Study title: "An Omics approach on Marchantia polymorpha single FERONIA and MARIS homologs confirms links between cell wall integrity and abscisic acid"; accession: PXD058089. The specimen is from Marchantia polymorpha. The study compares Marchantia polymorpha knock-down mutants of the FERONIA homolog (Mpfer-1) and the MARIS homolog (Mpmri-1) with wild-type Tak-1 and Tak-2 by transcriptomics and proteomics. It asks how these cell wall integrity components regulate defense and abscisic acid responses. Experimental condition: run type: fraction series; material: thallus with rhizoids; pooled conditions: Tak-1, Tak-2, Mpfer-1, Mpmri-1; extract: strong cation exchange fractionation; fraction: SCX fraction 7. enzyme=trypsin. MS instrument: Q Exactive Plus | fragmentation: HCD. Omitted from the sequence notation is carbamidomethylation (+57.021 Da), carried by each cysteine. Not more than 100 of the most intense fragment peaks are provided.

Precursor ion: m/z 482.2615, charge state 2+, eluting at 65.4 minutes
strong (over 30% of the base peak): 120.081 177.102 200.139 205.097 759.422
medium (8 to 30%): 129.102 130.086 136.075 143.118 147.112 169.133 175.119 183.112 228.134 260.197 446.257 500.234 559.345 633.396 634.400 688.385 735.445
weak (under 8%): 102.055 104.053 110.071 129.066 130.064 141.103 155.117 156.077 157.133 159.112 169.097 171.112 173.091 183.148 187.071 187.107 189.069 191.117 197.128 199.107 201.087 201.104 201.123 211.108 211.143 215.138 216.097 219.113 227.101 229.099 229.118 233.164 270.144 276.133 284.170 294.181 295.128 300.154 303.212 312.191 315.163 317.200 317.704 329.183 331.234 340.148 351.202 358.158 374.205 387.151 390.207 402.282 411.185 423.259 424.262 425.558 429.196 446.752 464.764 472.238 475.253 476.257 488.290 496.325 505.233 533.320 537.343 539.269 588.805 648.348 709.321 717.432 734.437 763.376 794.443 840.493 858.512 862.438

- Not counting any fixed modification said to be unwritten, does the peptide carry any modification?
  No, none.

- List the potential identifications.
  GFAEIDAIK - firm

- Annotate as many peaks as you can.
  102.055 [immonium E], 120.081 [immonium F], 129.102 [y1-H2O], 130.086 [y1-NH3], 147.112 [y1], 173.091 [internal AE-CO], 177.102 [a2], 187.071 [internal DA], 191.117 [internal FA-CO], 201.087 [internal AE], 201.123 [internal ID-CO], 205.097 [b2], 219.113 [internal FA], 229.118 [internal ID], 260.197 [y2], 276.133 [b3], 300.154 [internal IDA], 331.234 [y3], 340.148 [internal EID-H2O], 358.158 [internal EID], 429.196 [internal AEID], 446.257 [y4], 559.345 [y5], 688.385 [y6], 759.422 [y7]